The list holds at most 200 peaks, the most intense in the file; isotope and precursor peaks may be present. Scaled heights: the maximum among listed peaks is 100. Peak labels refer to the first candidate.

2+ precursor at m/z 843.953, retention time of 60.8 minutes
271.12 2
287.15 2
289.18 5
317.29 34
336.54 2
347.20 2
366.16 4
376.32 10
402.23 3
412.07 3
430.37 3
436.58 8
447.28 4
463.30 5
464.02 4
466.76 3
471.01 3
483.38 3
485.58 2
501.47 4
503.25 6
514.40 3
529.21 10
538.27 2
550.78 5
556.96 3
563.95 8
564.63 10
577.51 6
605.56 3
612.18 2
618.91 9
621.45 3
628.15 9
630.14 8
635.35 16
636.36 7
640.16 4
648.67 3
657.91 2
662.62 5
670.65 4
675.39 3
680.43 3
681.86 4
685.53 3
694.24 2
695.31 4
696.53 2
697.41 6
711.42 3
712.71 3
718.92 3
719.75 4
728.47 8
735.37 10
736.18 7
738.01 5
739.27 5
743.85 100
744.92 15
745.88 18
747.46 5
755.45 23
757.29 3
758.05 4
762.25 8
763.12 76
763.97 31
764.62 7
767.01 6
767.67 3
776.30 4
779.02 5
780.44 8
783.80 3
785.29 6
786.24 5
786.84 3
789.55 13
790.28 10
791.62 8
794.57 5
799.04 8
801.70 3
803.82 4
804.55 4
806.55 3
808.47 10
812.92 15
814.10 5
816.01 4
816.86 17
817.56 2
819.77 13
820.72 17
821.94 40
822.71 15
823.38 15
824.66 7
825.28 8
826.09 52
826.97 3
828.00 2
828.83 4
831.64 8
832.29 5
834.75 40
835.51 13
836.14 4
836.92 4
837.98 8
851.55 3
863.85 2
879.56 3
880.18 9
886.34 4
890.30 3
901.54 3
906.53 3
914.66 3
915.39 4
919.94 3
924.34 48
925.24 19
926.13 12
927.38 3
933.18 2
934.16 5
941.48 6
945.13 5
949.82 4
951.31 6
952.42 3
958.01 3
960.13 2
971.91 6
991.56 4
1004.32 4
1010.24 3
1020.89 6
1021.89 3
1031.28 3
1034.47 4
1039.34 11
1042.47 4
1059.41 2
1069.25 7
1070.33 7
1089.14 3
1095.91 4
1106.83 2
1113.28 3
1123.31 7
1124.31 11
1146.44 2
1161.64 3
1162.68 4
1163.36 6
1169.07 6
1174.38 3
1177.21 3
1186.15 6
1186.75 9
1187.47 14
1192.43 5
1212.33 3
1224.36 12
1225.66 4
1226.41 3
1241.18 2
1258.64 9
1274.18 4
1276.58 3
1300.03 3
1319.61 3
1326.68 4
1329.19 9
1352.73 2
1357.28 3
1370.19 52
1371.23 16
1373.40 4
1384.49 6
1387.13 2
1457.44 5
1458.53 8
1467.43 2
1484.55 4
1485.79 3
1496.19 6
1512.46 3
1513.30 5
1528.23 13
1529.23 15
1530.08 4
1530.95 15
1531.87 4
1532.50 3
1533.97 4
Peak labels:
ion	m/z
y(1)	376.32
y(2)	463.30
y(4)	635.35
y(6)	823.38
y(7)	924.34
y(8)	1039.34
y(9)	1186.75
b(1)	317.29
b(5)	763.12
b(7)	951.31
b(10)	1224.36
b(8)-H2O	1034.47
a(1)	289.18
a(5)	735.37
p-H2O++	834.75
y(4) isotope	636.36
b(5) isotope	763.97
y(7) isotope	925.24
b(7) isotope	952.42
First choice: [+229.1629]-SPSFDTSTATSK[+229.1629]
How sure: firm, 99%
Modified residues: a TMT 6/10/11-plex tag on the N-terminus and a TMT 6/10/11-plex tag on K12
Formula: C67[13C]8H121N15[15N]2O26
Intensity explained: 23%
Backbone bonds with an ion: 9 of 11
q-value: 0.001

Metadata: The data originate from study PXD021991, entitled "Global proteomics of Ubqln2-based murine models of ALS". Organisms in this study: Homo sapiens and Mus musculus. The sample was digested using trypsin. The data were collected using CID fragmentation. Expect fragment mass errors of up to 0.5 m/z.